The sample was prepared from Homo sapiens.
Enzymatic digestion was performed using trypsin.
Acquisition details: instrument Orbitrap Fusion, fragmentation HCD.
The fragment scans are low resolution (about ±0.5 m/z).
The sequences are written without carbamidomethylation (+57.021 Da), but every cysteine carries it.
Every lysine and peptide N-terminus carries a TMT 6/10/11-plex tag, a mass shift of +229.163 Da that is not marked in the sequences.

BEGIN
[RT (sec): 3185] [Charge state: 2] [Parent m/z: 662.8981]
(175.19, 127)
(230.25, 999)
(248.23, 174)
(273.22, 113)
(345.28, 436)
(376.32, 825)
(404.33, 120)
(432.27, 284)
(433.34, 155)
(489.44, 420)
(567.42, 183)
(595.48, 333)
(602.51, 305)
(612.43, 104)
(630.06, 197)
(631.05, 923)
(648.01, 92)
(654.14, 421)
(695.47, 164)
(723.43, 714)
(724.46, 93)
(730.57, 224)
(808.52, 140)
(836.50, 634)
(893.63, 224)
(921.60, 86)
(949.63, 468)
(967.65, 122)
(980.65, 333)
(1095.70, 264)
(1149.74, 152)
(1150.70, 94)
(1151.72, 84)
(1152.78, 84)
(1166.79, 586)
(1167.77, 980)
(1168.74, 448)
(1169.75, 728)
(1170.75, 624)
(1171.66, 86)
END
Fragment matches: 345.28 -> b1+, 376.32 -> y1+, 404.33 -> a2+, 432.27 -> b2+, 489.44 -> y2+, 567.42 -> a3+, 595.48 -> b3+, 602.51 -> y3+, 654.14 -> p-H2O++, 723.43 -> b4+, 724.46 -> b4+ 13C, 730.57 -> y4+, 808.52 -> a5+, 836.50 -> b5+, 893.63 -> y5+, 921.60 -> a6+, 949.63 -> b6+, 980.65 -> y6+
Best match: DSYQLLK
ID confidence: high
PTMs: only the fixed ones | Molecular formula: C55[13C]8H103N11[15N]2O17 | Bond coverage: 6 of 6 | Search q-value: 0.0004 | Observed mass: 1323.782 Da | Order not fixed by the main ion series: none